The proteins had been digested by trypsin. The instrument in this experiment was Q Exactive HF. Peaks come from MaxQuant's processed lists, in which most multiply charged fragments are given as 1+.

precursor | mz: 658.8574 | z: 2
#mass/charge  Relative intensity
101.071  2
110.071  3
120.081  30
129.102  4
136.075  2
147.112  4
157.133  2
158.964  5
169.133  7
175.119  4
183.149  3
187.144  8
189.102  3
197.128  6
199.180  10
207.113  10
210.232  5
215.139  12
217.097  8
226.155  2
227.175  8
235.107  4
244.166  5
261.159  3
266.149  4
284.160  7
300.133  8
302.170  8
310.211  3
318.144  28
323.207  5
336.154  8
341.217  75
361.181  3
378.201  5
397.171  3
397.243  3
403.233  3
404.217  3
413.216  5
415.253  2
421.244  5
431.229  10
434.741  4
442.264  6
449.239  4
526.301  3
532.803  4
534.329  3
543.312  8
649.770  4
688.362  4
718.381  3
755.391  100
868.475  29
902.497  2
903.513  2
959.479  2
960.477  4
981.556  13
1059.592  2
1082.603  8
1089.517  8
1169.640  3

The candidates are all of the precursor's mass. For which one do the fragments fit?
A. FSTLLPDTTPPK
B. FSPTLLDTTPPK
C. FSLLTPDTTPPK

Answer: A

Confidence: 0.99
Identified fragments:
y7: 755.391
y3: 341.217
Imm-F: 120.081
y8: 868.475
b3-H2O: 318.144
y9: 981.556
internal-TL: 215.139
b4-H2O: 431.229
a2: 207.113
internal-LL-CO: 199.180
y10: 1082.603
internal-LL: 227.175
internal-TL-CO: 187.144
b2-H2O: 217.097
internal-STL: 302.170
b3: 336.154
y5: 543.312
internal-STL-H2O: 284.160
internal-TL-H2O: 197.128
y4: 442.264
a4: 421.244
y3-H2O: 323.207
y7 2+: 378.201
y2: 244.166
b2: 235.107
y1-H2O: 129.102
y1: 147.112
b4: 449.239
y8 2+: 434.741
y10-H2O 2+: 532.803
y11: 1169.640
internal-STLL: 415.253
y2-H2O: 226.155